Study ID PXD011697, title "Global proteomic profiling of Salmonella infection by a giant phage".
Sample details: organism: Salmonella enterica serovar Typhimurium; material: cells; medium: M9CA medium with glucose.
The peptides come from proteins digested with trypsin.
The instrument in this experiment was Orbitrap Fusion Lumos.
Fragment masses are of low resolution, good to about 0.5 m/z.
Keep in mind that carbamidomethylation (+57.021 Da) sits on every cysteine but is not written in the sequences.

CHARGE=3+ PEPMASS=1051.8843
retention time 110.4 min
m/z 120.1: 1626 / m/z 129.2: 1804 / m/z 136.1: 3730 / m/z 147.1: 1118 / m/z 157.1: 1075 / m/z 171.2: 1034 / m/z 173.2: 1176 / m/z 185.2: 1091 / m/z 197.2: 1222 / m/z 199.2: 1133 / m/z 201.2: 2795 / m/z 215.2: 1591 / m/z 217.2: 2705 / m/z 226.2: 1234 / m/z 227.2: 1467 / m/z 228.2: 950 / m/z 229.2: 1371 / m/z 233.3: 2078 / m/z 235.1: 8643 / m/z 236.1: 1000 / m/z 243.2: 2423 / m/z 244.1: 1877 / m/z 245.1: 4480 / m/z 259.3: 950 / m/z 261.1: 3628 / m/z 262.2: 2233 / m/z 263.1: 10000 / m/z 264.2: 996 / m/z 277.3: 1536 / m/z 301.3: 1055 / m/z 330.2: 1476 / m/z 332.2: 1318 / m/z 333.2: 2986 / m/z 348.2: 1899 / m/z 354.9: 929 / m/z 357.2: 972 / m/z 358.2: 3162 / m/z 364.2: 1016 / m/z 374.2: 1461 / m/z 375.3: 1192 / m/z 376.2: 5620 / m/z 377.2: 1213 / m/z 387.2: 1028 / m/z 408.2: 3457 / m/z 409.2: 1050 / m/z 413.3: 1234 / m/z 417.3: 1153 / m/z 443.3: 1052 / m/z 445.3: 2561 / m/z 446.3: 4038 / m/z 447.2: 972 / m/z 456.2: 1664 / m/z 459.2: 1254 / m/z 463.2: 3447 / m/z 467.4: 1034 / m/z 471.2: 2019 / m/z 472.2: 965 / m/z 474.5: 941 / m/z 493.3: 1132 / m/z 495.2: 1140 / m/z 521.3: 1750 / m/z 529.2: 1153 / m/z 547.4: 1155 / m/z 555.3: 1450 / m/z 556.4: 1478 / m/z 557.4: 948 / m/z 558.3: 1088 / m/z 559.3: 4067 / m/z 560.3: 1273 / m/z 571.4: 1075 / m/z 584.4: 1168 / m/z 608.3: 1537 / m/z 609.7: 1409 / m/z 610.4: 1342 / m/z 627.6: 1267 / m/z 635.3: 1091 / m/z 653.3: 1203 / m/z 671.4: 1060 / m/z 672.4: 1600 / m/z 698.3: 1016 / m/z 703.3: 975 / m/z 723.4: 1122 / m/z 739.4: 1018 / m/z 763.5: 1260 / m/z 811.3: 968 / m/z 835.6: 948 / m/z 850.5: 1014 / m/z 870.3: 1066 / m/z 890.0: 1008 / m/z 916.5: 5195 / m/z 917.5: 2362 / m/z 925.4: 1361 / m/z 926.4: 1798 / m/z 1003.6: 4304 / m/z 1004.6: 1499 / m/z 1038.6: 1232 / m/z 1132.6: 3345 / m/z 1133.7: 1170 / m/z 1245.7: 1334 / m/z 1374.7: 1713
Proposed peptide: (+42.01)-GYLSPYFINKPETGAVELESPFILLADK [90%]
PTMs: acetylation on the N-terminus | Monoisotopic mass: 3152.6322 Da | Precursor mass error: -0.3 ppm
Identified fragments: [(120.1, "Imm-F"), (136.1, "Imm-Y"), (147.1, "y1"), (235.1, "a2"), (245.1, "b2-H2O or y2-NH3"), (262.2, "y2"), (263.1, "b2"), (333.2, "y3"), (348.2, "a3"), (358.2, "b3-H2O"), (376.2, "b3"), (377.2, "b3 isotope"), (446.3, "y4"), (447.2, "y4 isotope"), (463.2, "b4"), (559.3, "y5"), (672.4, "y6"), (723.4, "b6"), (870.3, "b7"), (916.5, "y8"), (917.5, "y8 isotope"), (1003.6, "y9"), (1004.6, "y9 isotope"), (1132.6, "y10"), (1133.7, "y10 isotope"), (1245.7, "y11"), (1374.7, "y12")]